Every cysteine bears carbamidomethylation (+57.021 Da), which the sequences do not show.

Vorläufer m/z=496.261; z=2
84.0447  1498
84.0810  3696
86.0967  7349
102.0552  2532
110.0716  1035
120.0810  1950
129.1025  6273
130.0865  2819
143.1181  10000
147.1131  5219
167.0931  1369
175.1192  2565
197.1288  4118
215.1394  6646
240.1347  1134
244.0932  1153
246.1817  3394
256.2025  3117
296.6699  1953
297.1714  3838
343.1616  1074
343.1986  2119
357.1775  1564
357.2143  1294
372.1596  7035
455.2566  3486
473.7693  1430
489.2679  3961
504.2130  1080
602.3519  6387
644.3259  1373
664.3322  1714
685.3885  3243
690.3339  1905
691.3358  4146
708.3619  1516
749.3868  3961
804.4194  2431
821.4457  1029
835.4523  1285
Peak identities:
  147.1131 y1
  246.1817 y2
  489.2679 y4
  602.3519 y5
  749.3868 y6
  129.1025 y1-H2O
  130.0865 y1-NH3
  357.2143 y3-H2O
  685.3885 y6-CH4SO
  372.1596 b3-H2O
  102.0552 a1
  215.1394 a2
  244.0932 internal NE
  343.1616 internal NEV
  357.1775 internal LNE
  504.2130 internal M[Oxidation]LNE
  84.0447 imm. E-H2O
  84.0810 imm. K-NH3
  86.0967 imm. L/I
Match: EIM[Oxidation]LNEVK (99%)
Modifications: oxidation on M3; Share of listed intensity explained: 57%; Bonds covered: 5 of 7; Neutral mass: 990.507 Da; Residues the ladder does not order: E1-I2, N5-E6

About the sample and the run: The biological source of the sample is Borreliella burgdorferi. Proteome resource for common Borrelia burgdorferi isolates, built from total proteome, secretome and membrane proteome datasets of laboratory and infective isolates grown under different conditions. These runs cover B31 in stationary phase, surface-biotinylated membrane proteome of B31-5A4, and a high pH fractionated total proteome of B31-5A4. Recorded for this sample: run type: fraction series; strain: B31-5A4; extract: total proteome, high pH reversed-phase fractionation; fraction: fraction 9.